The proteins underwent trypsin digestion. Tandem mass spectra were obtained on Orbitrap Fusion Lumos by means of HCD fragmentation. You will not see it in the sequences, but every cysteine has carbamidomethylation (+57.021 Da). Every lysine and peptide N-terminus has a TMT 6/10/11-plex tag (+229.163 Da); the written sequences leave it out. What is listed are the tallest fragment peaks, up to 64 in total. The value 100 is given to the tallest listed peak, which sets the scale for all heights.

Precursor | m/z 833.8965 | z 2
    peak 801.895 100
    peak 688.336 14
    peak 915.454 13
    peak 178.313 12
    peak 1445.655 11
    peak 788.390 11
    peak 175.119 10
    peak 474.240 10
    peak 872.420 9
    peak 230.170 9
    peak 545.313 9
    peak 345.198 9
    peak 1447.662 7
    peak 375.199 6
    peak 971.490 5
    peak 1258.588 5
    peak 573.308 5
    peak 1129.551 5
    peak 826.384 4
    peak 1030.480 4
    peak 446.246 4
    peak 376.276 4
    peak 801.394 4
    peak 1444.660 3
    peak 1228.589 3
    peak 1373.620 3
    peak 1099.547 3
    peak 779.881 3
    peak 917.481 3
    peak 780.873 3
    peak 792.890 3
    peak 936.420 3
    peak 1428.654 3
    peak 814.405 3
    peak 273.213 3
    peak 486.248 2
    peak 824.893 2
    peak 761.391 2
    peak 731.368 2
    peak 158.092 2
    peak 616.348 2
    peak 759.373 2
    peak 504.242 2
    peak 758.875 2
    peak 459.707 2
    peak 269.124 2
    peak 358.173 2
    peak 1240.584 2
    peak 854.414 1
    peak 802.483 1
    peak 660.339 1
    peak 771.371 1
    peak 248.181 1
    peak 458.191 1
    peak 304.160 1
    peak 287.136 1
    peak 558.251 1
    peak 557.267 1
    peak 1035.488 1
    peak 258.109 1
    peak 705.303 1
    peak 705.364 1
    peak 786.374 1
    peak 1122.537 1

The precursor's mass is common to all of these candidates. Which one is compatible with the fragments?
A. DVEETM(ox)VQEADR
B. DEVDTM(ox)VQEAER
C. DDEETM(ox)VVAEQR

Which one? B, DEVDTM(ox)VQEAER. Matched b and y ions stand at 3 for A, 11 for B and 2 for C.

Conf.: 99%
Interpreted peaks: 158.092 is y1-NH3, 175.119 is y1, 230.170 is tag ion, 287.136 is y2-NH3, 304.160 is y2, 345.198 is b1, 358.173 is y3-NH3, 375.199 is y3, 446.246 is a2, 458.191 is int. QEAE, 474.240 is b2, 504.242 is y4, 545.313 is a3, 573.308 is b3, 660.339 is a4, 688.336 is b4, 731.368 is y6, 771.371 is b5-H2O, 801.895 is precursor-CH4SO²⁺, 814.405 is y7-CH4SO, 824.893 is precursor-H2O²⁺, 872.420 is b6-CH4SO, 915.454 is y8-CH4SO, 936.420 is b6, 971.490 is b7-CH4SO, 1030.480 is y9-CH4SO, 1035.488 is b7, 1099.547 is b8-CH4SO, 1129.551 is y10-CH4SO, 1228.589 is b9-CH4SO, 1258.588 is y11-CH4SO